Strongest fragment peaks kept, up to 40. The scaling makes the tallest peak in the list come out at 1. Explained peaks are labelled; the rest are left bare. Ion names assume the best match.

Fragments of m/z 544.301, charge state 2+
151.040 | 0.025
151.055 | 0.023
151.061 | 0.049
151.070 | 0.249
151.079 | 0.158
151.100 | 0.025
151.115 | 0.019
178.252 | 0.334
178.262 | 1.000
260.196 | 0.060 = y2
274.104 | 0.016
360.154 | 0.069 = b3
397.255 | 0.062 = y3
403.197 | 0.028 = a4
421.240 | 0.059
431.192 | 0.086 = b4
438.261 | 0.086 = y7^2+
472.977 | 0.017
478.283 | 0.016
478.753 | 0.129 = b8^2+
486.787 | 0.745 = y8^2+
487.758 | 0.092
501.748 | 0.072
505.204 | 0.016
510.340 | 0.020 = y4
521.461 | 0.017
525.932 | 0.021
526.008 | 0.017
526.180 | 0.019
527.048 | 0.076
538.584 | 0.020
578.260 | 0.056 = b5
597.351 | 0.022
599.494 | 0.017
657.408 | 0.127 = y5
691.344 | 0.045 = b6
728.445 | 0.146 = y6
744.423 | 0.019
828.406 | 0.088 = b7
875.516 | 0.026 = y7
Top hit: DPFAFIHKI
Assignment confidence: 0.99
Also possible: -
Mods: none
Theoretical neutral mass: 1086.5862 Da
Bonds covered: 8 of 8
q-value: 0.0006
Protein's organism: Homo sapiens
Measured neutral mass: 1086.587 Da

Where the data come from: Species of origin: Homo sapiens. Conditions of this sample: material: brain tumor tissue; clinical group: medulloblastoma; extract: HLA class I immunoprecipitation (W6/32). Digestion protocol: none (no protease). The instrument was Orbitrap Fusion Lumos, and the fragmentation method was CID.